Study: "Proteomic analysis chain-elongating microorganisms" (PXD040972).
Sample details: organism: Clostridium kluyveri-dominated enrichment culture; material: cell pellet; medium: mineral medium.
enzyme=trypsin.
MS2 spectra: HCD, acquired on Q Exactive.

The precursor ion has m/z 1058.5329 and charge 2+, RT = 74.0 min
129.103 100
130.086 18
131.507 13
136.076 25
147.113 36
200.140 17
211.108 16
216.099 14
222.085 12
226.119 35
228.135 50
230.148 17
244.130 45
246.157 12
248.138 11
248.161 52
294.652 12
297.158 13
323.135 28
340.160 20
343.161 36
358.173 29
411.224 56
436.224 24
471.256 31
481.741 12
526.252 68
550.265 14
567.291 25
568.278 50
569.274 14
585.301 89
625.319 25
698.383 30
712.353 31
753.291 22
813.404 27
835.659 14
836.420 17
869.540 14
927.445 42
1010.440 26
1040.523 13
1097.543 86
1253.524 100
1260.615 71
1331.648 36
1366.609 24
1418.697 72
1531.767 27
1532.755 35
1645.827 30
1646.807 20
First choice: INDKNLSAYGLNTSVDYTK 99%
Modified residues: none
Chemical formula: C92H146N24O33
Monoisotopic mass: 2115.0484 Da
Precursor mass error: +1.3 ppm
Matched intensity: 66%
Bonds covered: 17 of 18
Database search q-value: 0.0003
Precursor neutral mass: 2115.051 Da
Fragment assignments: y1-H2O (129.10), y1-NH3 (130.09), immonium Y (136.08), y1 (147.11), a2 (200.14), b2-NH3 (211.11), int(NT) (216.10), b2 (228.14), y2-H2O (230.15), int(DK) (244.13), y2 (248.16), b3 (343.16), int(NDK) (358.17), y3 (411.22), b4 (471.26), y4 (526.25), b5-H2O (567.29), b5-NH3 (568.28), b5 (585.30), y5 (625.32), b6 (698.38), y6 (712.35), y7 (813.40), y8 (927.45), y9 (1040.52), y10 (1097.54), y11 (1260.62), y12 (1331.65), y14 (1531.77)